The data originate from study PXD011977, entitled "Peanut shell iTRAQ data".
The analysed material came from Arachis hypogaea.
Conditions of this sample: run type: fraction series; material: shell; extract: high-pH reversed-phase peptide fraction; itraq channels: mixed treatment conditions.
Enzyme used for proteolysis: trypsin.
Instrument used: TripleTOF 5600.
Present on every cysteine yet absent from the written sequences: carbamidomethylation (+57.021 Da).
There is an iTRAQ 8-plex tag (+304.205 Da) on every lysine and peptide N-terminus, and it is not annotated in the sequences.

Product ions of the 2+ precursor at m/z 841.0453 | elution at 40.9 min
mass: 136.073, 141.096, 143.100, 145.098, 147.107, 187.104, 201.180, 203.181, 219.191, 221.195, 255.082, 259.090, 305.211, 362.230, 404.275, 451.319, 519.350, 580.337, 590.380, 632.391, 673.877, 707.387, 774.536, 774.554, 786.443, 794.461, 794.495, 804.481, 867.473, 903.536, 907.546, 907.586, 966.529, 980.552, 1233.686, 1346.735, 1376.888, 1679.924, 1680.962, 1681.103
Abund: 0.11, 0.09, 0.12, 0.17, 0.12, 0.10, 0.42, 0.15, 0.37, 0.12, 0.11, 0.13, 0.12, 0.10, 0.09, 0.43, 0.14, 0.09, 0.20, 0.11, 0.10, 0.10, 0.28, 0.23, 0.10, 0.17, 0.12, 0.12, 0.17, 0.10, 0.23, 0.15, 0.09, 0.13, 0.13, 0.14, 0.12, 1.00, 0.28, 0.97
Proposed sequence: TLAFGIPIIK
Match probability: 99%
Modifications: only the fixed ones
Monoisotopic mass: 1680.0799 Da
Share of listed intensity explained: 19%
Bond coverage: 5 of 9
Peak annotations:
451.319 → y1 +K
774.536 → y4 +PII
519.350 → b2 +TL
590.380 → b3 +A
794.461 → b5 +FG
907.546 → b6 +I
305.211 → tag ion
Further peaks fit a co-eluting peptide: VLDATVSENLPVLATDEK, 3+, precursor 841.48. Ions: b3 632.391, y5 867.473, y6 980.552, b10 1346.735